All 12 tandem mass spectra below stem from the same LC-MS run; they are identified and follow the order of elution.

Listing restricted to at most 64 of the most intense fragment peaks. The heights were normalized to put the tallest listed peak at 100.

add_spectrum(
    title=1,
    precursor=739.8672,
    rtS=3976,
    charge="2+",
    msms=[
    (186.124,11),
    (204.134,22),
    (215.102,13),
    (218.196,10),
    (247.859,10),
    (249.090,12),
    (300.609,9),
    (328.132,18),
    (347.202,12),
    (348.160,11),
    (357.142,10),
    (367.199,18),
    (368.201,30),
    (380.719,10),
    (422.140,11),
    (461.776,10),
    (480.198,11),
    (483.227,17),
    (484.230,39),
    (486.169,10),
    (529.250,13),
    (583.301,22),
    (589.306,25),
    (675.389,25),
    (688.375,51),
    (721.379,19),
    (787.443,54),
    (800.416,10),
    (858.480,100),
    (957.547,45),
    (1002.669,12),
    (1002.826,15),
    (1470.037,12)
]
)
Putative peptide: SGETM(ox)VAVVQNATR (90%)
Fragment annotation: y8 = 858.480, y7 = 787.443, y6 = 688.375, y9 = 957.547, y5 = 589.306, y3 = 347.202, internal TM(ox) = 249.090, internal TM(ox)V = 348.160, b4-H2O = 357.142

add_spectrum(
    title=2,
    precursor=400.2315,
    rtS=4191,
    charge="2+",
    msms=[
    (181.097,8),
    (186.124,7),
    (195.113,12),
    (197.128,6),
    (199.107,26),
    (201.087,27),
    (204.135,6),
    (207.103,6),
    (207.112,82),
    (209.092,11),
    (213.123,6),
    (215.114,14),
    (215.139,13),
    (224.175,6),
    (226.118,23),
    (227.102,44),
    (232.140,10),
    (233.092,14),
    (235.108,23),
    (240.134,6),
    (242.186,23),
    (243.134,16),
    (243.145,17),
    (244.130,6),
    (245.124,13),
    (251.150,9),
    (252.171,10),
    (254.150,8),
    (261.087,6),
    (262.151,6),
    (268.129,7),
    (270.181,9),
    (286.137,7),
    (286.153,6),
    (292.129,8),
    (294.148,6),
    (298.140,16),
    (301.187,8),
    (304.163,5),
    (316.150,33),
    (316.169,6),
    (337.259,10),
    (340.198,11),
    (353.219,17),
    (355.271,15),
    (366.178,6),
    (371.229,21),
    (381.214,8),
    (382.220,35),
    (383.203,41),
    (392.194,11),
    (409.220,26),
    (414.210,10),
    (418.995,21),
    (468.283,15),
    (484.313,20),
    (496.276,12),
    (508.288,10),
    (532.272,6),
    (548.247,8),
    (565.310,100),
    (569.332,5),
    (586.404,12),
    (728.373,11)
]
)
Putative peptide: LKIEPEA (90%)
Fragment annotation: y3 = 316.150, y2-H2O = 201.087, b2 = 242.186, b4 = 484.313, y3-H2O = 298.140, b3 = 355.271, b3-H2O = 337.259, b2-H2O = 224.175

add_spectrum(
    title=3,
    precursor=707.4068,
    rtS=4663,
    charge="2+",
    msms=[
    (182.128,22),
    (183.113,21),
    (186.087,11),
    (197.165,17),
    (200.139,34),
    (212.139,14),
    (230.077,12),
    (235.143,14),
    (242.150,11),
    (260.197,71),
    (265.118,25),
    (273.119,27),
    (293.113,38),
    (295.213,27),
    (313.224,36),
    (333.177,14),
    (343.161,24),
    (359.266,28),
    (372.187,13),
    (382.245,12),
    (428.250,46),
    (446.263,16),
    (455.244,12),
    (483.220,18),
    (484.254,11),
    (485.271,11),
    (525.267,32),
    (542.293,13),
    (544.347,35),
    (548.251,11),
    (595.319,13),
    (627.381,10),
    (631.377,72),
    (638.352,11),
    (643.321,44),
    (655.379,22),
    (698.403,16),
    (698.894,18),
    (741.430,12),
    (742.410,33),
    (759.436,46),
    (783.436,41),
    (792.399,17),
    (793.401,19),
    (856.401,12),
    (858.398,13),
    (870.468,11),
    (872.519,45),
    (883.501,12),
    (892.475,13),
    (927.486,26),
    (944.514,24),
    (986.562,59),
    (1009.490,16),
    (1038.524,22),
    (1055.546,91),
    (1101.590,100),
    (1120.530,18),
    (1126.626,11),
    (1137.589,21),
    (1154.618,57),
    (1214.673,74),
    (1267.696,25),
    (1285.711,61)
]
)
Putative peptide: KAIDNLQSGQVLK (99%)
Fragment annotation: y10 = 1101.590, b10 = 1055.546, y11 = 1214.673, y6 = 631.377, y2 = 260.197, y12 = 1285.711, y9 = 986.562, b11 = 1154.618, b4 = 428.250, y7 = 759.436, y8 = 872.519, b7 = 783.436, b3 = 313.224, y5 = 544.347, b2 = 200.139, y7-NH3 = 742.410, b5-NH3 = 525.267, y3 = 359.266, internal QSG = 273.119, b3-H2O = 295.213, b9 = 927.486, b12 = 1267.696, internal IDN = 343.161, b2-H2O = 182.128, b6 = 655.379, b10-NH3 = 1038.524, b11-NH3 = 1137.589, b2-NH3 = 183.113, precursor-NH3(2+) = 698.894, precursor-H2O(2+) = 698.403, internal SGQV = 372.187, b5 = 542.293, internal DN = 230.077, b9-H2O(2+) = 455.244, y7-H2O = 741.430, b8 = 870.468, b6-NH3 = 638.352, internal LQ = 242.150, y9-NH3(2+) = 485.271, a11 = 1126.626, internal GQ = 186.087, a6 = 627.381

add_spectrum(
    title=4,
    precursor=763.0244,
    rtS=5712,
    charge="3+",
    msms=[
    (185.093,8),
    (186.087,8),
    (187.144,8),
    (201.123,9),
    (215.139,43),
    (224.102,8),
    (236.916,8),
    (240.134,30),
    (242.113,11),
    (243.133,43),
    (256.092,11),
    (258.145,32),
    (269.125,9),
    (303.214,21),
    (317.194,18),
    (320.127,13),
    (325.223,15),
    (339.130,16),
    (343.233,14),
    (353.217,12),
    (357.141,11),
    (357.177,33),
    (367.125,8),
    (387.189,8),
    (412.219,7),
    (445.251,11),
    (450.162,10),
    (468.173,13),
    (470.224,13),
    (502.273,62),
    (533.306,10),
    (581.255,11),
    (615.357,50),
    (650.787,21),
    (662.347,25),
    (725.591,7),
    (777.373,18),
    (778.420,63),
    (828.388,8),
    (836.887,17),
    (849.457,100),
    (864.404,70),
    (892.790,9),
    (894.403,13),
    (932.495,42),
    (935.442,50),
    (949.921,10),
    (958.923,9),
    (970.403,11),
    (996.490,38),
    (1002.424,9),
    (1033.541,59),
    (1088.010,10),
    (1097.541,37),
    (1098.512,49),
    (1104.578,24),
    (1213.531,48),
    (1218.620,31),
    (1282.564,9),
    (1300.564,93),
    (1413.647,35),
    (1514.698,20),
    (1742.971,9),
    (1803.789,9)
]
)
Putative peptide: LGSIEDGTTLSDYASDETERK (99%)
Fragment annotation: y11 = 1300.564, y7 = 864.404, y8 = 935.442, y9 = 1098.512, y10 = 1213.531, y12 = 1413.647, b3 = 258.145, b3-H2O = 240.134, y5 = 662.347, y2 = 303.214, y11(2+) = 650.787, y13 = 1514.698, y6 = 777.373, y15(2+) = 836.887, y16(2+) = 894.403, b4-H2O = 353.217, y4 = 533.306, y17-H2O(2+) = 949.921, y17(2+) = 958.923, y11-H2O = 1282.564, internal GSIE = 387.189
Probably mixed in: LENATM(ox)AYLGQAAR/2 at m/z 762.88, with b2 = 243.133, y3 = 317.194, b3 = 357.177, y4 = 445.251, y5 = 502.273, y6 = 615.357, y7 = 778.420, y8 = 849.457, y9 = 996.490, y10 = 1097.541

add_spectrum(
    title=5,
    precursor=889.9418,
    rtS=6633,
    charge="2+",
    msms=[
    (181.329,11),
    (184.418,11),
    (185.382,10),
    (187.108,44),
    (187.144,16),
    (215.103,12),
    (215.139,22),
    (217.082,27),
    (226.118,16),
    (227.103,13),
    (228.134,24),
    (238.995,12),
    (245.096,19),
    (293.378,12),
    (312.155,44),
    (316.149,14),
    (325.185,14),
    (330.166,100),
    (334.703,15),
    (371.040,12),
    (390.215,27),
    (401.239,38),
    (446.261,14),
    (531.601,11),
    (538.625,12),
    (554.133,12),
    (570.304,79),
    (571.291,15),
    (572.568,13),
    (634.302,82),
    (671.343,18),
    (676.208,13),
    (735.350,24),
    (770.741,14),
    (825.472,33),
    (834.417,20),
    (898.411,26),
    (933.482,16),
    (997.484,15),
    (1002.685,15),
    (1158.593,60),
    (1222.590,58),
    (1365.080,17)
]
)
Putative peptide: ITDVQPGAVYTPM(ox)WGK (99%)
Fragment annotation: b3 = 330.166, y5 = 634.302, y5-CH4SO = 570.304, y11-CH4SO = 1158.593, y11 = 1222.590, y2-NH3 = 187.108, b3-H2O = 312.155, internal TD = 217.082, y3 = 390.215, y7 = 898.411, y6 = 735.350, internal VQ = 228.134, b2 = 215.139, y7-CH4SO = 834.417, internal PM(ox) = 245.096, internal QP = 226.118, a2 = 187.144, y8-CH4SO = 933.482, y8 = 997.484, internal TDV = 316.149, internal VQP = 325.185, internal DV = 215.103

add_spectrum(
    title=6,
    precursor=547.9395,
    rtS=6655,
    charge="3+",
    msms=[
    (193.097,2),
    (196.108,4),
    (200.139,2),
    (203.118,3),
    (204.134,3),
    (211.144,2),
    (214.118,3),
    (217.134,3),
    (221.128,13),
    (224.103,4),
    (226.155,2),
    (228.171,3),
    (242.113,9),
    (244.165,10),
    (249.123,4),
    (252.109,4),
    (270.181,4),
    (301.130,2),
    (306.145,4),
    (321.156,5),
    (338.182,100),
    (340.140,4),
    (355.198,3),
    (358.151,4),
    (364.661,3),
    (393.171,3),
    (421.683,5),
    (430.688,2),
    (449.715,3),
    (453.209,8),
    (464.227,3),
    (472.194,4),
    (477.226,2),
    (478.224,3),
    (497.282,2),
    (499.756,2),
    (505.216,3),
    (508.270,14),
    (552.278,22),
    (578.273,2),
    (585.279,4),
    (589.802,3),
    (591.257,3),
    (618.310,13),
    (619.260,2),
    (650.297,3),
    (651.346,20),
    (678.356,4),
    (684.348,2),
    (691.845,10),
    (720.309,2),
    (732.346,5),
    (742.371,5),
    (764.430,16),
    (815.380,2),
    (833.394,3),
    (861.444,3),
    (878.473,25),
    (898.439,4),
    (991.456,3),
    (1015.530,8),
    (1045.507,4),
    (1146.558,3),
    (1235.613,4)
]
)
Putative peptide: GTTFGYHNLVVDYR (99%)
Fragment annotation: y2 = 338.182, y7 = 878.473, y4 = 552.278, y5 = 651.346, y6 = 764.430, y8(2+) = 508.270, y10(2+) = 618.310, internal TF-CO = 221.128, y11(2+) = 691.845, b3-H2O = 242.113, y8 = 1015.530, y3 = 453.209, y2-NH3 = 321.156, y12(2+) = 742.371, internal GYH = 358.151, internal HN = 252.109, internal GYHN = 472.194, internal TFG = 306.145, y10 = 1235.613, internal TF = 249.123, y7-NH3 = 861.444, b9 = 991.456, internal FGYH = 505.216, y9(2+) = 589.802, internal YH = 301.130, b8-H2O(2+) = 430.688, y8-NH3(2+) = 499.756

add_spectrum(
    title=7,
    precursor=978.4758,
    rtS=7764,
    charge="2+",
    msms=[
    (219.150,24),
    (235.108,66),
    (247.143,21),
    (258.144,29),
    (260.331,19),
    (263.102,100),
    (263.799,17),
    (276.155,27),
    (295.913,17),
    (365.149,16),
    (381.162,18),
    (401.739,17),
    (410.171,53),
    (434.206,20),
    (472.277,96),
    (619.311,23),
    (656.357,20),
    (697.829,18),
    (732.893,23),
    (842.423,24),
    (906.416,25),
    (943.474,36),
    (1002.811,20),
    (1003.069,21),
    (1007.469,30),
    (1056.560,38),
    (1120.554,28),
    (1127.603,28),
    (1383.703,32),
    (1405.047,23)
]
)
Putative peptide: DFFVGQAALTGETM(ox)PVEK (90%)
Fragment annotation: b2 = 263.102, y4 = 472.277, a2 = 235.108, b3 = 410.171, y10-CH4SO = 1056.560, y9-CH4SO = 943.474, y14-CH4SO = 1383.703, y9 = 1007.469, y2-H2O = 258.144, y10 = 1120.554, y2 = 276.155, y8 = 906.416, y8-CH4SO = 842.423, internal FV-CO = 219.150, y5 = 619.311, internal FV = 247.143, y6-CH4SO = 656.357

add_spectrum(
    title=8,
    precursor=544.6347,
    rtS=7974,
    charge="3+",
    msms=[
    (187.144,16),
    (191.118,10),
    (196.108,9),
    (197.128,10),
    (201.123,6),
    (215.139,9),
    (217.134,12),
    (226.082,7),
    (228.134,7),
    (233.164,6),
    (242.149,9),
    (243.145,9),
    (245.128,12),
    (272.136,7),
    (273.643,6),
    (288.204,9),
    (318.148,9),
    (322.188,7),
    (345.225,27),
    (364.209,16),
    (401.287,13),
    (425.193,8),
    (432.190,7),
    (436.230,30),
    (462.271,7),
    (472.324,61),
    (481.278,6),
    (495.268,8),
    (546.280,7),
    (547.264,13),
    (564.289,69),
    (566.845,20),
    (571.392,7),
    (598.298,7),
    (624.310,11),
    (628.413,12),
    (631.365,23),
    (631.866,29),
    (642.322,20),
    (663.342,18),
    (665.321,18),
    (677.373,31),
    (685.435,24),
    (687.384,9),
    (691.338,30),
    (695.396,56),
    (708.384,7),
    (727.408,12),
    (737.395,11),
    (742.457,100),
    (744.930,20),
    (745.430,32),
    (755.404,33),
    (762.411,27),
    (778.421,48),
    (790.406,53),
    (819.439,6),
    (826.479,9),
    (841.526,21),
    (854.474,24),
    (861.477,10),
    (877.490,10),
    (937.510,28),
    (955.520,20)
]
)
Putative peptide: ENLREIVTIQFNR (99%)
Fragment annotation: y4 = 564.289, y6 = 778.421, b6 = 755.404, y5 = 677.373, y3 = 436.230, b8-H2O = 937.510, b7 = 854.474, b5 = 642.322, b8 = 955.520, y4-NH3 = 547.264, a6 = 727.408, b5-H2O = 624.310, b6-H2O = 737.395, y7 = 877.490, a7 = 826.479, b4-H2O = 495.268, y4-H2O = 546.280, y2-NH3 = 272.136, b2-H2O = 226.082

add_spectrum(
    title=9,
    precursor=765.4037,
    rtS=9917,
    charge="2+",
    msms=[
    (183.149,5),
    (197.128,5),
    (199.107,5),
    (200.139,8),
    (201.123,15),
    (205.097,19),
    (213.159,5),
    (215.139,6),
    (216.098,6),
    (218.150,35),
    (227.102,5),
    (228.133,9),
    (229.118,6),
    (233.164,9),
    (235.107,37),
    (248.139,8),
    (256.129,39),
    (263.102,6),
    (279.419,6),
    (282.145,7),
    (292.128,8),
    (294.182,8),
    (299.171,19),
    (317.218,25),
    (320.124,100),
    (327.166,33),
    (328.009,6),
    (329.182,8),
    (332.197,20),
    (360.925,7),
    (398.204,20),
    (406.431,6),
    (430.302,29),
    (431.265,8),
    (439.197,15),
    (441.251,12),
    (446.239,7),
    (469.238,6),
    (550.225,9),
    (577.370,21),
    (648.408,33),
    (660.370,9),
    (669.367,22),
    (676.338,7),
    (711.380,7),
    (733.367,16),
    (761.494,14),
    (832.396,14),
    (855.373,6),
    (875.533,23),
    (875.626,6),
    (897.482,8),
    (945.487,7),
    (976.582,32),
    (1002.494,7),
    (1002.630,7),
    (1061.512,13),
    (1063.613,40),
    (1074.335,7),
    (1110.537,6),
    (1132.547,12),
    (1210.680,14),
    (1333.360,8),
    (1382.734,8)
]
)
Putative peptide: FGDFSTNIAFLVAK (99%)
Fragment annotation: b3 = 320.124, y10 = 1063.613, internal FS = 235.107, y2 = 218.150, y6 = 648.408, y9 = 976.582, y4 = 430.302, y3 = 317.218, y8 = 875.533, y5 = 577.370, internal IAF = 332.197, b2 = 205.097, internal NIA = 299.171, y2-NH3 = 201.123, y11 = 1210.680, y7 = 761.494, internal NI = 228.133, y13 = 1382.734, a3 = 292.128, internal TNI = 329.182, y2-H2O = 200.139, internal AFLV = 431.265, internal NIAF = 446.239, internal DF = 263.102, internal TN = 216.098, internal LV = 213.159

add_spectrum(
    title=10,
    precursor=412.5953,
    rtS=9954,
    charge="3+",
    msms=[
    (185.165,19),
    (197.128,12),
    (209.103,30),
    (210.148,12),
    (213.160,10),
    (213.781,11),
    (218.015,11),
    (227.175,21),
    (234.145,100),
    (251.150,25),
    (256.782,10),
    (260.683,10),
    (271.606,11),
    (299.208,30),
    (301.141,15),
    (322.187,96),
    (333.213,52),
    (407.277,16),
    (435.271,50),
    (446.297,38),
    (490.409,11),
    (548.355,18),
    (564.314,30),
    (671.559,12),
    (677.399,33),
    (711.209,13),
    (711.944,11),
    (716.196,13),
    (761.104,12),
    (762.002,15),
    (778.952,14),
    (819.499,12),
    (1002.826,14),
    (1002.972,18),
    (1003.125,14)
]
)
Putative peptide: IAHLIEILVSK (99%)
Fragment annotation: y2 = 234.145, b3 = 322.187, y3 = 333.213, b4 = 435.271, y4 = 446.297, b6 = 677.399, internal AH = 209.103, internal HL = 251.150, internal LI = 227.175, internal LV-CO = 185.165, b5 = 548.355, a4 = 407.277, internal LV = 213.160

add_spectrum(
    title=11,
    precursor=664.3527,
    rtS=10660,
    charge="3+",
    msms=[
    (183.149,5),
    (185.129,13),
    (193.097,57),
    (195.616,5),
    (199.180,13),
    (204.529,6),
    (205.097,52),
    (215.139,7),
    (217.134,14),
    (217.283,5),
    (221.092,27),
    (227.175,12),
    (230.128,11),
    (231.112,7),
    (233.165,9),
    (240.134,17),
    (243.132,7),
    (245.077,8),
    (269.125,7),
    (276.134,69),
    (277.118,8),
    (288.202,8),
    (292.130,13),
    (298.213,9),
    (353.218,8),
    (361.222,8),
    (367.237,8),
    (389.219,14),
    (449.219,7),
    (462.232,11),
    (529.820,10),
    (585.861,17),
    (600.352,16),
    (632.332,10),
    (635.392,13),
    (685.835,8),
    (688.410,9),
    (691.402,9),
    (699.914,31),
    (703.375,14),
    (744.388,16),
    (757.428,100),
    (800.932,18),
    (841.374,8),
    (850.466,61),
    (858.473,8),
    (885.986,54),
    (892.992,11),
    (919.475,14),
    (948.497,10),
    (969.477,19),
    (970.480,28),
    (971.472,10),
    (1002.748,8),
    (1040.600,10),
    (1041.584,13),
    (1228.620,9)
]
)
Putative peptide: GYAWDEVIAAARPVLGFR (90%)
Fragment annotation: y14(2+) = 757.428, y15(2+) = 850.466, a2 = 193.097, y16(2+) = 885.986, internal GF = 205.097, y13(2+) = 699.914, b2 = 221.092, y11(2+) = 585.861, internal IA = 185.129, y12(2+) = 635.392, b3 = 292.130, y10-NH3 = 1040.600, y6 = 688.410, y13-NH3(2+) = 691.402, internal DE = 245.077

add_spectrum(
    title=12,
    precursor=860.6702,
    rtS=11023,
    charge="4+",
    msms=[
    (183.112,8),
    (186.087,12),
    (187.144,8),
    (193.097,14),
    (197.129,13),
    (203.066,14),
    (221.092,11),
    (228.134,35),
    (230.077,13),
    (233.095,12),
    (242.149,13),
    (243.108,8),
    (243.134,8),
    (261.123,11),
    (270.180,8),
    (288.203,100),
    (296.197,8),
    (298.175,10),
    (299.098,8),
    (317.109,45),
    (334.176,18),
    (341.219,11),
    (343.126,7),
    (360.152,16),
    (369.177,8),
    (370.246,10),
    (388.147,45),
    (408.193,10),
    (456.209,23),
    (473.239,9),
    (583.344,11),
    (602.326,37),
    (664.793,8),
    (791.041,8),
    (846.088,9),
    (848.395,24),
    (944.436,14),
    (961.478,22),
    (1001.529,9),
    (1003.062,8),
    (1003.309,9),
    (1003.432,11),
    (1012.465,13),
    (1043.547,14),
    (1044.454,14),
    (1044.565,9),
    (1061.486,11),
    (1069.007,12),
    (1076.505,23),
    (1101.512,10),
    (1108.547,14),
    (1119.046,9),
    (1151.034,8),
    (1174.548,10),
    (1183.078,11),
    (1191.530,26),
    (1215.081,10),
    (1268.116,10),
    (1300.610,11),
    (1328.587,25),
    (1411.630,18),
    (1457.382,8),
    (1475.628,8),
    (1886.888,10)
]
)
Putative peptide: SDNALGVALGIEVLHNFTLM(ox)HDDIMDQADLR (90%)
Fragment annotation: y2 = 288.203, b3 = 317.109, b4 = 388.147, y5 = 602.326, internal GVA = 228.134, y10 = 1191.530, y11 = 1328.587, y7 = 848.395, y9 = 1076.505, y8 = 961.478, y12-CH4SO = 1411.630, a4 = 360.152, b2 = 203.066, internal DN = 230.077, internal ALG = 242.149, internal NA = 186.087, internal ALGV = 341.219, y12 = 1475.628, y11(2+) = 664.793, internal IE = 243.134, internal LGV = 270.180, b3-H2O = 299.098

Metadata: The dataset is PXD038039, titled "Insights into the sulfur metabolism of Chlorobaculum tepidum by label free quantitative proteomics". The sample was sourced from Chlorobaculum tepidum TLS. Sample conditions: material: whole cell lysate; time: 40 hours post incubation. The protease here was trypsin. Which fragmentation method? HCD.